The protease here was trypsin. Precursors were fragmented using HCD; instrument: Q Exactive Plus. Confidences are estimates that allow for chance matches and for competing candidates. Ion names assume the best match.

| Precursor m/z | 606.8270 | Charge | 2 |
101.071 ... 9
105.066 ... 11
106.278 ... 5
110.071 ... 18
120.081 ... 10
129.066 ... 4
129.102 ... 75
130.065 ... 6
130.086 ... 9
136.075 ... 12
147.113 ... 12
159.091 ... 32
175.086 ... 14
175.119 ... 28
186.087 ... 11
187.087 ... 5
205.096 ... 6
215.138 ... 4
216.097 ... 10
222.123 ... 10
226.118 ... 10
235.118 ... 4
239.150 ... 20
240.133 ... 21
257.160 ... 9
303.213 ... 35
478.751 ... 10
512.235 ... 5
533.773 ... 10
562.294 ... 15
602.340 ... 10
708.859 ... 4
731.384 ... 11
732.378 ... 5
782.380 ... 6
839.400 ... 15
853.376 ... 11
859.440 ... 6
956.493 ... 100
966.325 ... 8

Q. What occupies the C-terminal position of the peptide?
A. R = arginine.

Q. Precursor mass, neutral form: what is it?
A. 1211.639 Da, from (m/z − 1.00728) × 2.

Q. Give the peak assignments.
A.
mz,ion
956.493,y8
159.091,W immonium
175.119,y1
240.133,b2-NH3
239.150,b2-H2O
731.384,y6
602.340,y5
478.751,y8²⁺
226.118,int. QP
533.773,y9-H2O²⁺
257.160,b2
101.071,Q immonium
859.440,y7

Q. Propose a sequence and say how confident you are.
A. KQPQEAAVWR
Probability: 0.99
Also possible: none in contention

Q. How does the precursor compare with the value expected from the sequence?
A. The theoretical m/z is 606.8278, which gives an error of -1.4 ppm.

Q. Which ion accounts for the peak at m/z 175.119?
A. m/z 175.119: y1, the last residue (R), charge 1+.